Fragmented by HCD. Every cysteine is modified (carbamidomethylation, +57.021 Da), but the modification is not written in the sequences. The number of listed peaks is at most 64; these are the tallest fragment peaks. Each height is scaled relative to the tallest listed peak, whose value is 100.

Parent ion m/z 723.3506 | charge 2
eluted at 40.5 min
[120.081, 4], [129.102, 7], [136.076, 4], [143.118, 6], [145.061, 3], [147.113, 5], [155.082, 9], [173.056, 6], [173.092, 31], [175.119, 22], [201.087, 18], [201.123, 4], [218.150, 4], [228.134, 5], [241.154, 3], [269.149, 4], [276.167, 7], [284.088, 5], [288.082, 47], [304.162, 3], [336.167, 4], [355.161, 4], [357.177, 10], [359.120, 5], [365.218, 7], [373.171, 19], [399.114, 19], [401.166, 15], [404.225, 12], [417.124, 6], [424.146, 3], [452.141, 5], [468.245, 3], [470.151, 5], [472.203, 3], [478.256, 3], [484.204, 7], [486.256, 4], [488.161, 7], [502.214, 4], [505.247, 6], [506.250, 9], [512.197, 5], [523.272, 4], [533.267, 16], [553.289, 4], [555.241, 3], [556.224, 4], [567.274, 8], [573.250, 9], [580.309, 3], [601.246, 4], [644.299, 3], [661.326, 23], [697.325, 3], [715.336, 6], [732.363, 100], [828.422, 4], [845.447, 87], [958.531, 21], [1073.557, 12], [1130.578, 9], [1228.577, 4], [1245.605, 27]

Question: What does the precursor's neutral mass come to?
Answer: 1444.687 Da, the result of (m/z minus 1.00728) times 2.

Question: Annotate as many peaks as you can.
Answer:
145.061	int N(deam)G-CO
173.056	int N(deam)G
173.092	a_2
175.119	y_1
201.087	b_2
276.167	y_2
288.082	int N(deam)GD
401.166	int N(deam)GDI
404.225	y_3
417.124	int EN(deam)GD
470.151	b_5-H2O
488.161	b_5
533.267	y_4
573.250	a_6
601.246	b_6
644.299	y_5-NH3
661.326	y_5
715.336	y_6-NH3
732.363	y_6
828.422	y_7-NH3
845.447	y_7
958.531	y_8
1073.557	y_9
1130.578	y_10
1228.577	y_11-NH3
1245.605	y_11

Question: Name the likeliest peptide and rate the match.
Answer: AEN(deam)GDIIAQEQTR
Certainty: 99%

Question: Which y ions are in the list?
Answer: y1, y2, y3, y4, y5, y6, y7, y8, y9, y10 and y11.

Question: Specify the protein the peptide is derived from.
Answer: Dihydropyrimidinase-related protein 3 (DPYSL3, Q14195), residues 199 to 211.